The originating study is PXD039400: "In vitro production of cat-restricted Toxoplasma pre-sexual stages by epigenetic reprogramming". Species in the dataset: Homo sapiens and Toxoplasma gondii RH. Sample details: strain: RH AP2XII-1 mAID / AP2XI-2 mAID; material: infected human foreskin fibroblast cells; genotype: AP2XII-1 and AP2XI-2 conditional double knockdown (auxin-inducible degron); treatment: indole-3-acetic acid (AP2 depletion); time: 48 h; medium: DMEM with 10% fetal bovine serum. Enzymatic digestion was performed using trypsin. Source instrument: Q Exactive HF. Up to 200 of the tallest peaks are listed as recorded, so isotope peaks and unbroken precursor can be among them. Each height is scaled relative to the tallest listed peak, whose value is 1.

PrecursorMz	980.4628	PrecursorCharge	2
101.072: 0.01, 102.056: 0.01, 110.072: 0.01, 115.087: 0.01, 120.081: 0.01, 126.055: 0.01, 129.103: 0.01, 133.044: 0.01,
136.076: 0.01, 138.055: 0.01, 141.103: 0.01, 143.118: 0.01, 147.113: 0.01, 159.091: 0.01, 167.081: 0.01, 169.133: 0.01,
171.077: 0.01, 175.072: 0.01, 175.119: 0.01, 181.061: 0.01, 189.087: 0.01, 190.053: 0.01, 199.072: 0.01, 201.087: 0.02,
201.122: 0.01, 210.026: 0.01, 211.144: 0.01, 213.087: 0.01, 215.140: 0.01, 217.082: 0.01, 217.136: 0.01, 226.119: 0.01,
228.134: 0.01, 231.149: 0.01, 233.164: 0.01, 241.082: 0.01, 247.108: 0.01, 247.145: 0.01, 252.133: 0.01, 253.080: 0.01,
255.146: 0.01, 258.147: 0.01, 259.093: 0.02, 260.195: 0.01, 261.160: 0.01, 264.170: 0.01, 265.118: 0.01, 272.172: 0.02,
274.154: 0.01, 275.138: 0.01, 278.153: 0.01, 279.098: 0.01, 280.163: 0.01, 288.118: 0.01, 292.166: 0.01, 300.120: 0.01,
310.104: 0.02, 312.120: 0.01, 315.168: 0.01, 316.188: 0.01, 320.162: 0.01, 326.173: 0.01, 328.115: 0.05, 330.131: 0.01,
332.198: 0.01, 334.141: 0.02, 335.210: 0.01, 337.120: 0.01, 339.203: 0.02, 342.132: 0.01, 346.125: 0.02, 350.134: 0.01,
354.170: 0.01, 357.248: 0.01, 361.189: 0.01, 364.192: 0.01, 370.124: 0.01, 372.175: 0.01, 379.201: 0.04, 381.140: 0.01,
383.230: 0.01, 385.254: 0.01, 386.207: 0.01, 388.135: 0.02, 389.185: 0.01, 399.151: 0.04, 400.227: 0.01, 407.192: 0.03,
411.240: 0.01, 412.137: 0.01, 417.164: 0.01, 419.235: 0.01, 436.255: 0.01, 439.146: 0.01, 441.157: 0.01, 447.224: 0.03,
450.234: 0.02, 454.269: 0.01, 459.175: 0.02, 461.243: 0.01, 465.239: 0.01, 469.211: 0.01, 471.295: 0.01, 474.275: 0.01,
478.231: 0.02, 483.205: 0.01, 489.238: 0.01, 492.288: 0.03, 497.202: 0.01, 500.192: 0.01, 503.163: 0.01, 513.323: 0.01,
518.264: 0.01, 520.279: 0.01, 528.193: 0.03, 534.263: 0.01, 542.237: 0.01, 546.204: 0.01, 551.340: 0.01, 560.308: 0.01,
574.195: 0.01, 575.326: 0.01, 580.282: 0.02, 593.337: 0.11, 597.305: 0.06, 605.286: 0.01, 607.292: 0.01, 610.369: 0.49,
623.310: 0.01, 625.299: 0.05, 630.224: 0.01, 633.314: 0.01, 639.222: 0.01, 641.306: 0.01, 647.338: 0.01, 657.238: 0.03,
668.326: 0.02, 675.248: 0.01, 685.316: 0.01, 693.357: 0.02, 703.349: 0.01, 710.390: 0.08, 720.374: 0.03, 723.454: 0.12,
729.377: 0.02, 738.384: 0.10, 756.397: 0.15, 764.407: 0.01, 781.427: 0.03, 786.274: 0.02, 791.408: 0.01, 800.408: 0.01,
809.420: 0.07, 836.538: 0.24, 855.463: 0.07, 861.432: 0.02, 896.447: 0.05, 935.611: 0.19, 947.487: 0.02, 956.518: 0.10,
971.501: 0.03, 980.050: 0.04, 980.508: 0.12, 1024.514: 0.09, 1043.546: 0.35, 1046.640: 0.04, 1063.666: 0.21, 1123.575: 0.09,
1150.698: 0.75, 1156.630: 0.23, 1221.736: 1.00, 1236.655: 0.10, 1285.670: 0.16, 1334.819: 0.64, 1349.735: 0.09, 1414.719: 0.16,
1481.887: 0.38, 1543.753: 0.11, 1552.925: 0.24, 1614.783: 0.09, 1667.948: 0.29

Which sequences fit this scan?
ESEAEEELSTVYTLTMK
How sure: 99%

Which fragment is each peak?
102.056: a1, 129.103: y1-H2O, 136.076: Imm-Y, 147.113: y1, 189.087: a2, 199.072: b2-H2O, 217.082: b2, 278.153: y2, 288.118: internal SEA, 312.120: internal EAE-H2O, 316.188: internal TLT, 328.115: b3-H2O, 330.131: internal EAE, 346.125: b3, 361.189: y3-H2O, 370.124: internal EEE-H2O, 372.175: internal EEL, 379.201: y3, 388.135: internal EEE, 399.151: b4-H2O, 417.164: b4, 459.175: internal EAEE, 465.239: internal TVYT, 474.275: y4-H2O, 492.288: y4, 528.193: b5-H2O, 546.204: b5, 575.326: y5-H2O, 593.337: y5, 657.238: b6-H2O, 675.248: b6, 738.384: y6-H2O, 756.397: y6, 786.274: b7-H2O, 855.463: y7, 956.518: y8, 1043.546: y9, 1156.630: y10, 1285.670: y11, 1414.719: y12, 1543.753: y13, 1614.783: y14
Likely interfering peptide: KYDAFLASQVLIPQIPR/2 at m/z 980.06, with 175.119: y1, 272.172: y2, 292.166: b2, 385.254: y3, 407.192: b3, 478.231: b4, 610.369: y5, 625.299: b5, 723.454: y6, 809.420: b7, 836.538: y7, 896.447: b8, 935.611: y8, 1024.514: b9, 1063.666: y9, 1123.575: b10, 1150.698: y10, 1221.736: y11, 1334.819: y12, 1481.887: y13, 1552.925: y14, 1667.948: y15